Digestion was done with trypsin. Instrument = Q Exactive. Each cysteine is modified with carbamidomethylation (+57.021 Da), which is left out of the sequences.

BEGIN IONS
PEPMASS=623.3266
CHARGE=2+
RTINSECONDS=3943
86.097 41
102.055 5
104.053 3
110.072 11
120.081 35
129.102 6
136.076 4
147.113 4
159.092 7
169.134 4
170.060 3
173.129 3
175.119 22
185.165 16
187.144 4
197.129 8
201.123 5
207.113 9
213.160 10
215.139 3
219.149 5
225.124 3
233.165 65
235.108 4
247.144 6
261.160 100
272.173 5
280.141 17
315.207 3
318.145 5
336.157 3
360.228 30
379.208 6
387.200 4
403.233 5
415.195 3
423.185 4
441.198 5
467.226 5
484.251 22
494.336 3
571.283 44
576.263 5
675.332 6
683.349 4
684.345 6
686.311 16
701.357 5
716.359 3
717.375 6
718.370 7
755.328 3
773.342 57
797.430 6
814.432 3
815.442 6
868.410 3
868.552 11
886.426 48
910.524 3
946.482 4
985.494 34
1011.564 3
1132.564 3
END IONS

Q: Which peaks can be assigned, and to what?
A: imm L/I (86.097), imm F (120.081), int. LS-CO (173.129), y(1) (175.119), int. VL-CO (185.165), int. LS (201.123), int. VL (213.160), int. FV-CO (219.149), a(2) (233.165), int. FV (247.144), b(2) (261.160), b(3) (360.228), y(3) (387.200), y(4)-NH3 (467.226), y(4) (484.251), y(5) (571.283), y(6) (686.311), y(7)-H2O (755.328), y(7) (773.342), y(8)-H2O (868.410), y(8) (886.426), y(9) (985.494), y(10) (1132.564)

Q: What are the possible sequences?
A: LFVLSDSPPDR
Confidence in the match: 99%
Other candidates: none